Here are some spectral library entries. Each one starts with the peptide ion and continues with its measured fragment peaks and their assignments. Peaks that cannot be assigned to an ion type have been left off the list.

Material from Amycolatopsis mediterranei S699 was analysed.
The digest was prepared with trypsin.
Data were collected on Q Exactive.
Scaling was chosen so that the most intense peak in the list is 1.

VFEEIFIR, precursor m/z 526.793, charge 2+
<peaks>
806.439=1.00 y6
120.081=0.79 imm F
219.149=0.67 a2
677.397=0.55 y5
548.352=0.35 y4
86.097=0.30 imm L/I
247.144=0.28 b2
953.504=0.14 y7
</peaks>
Reliability: firm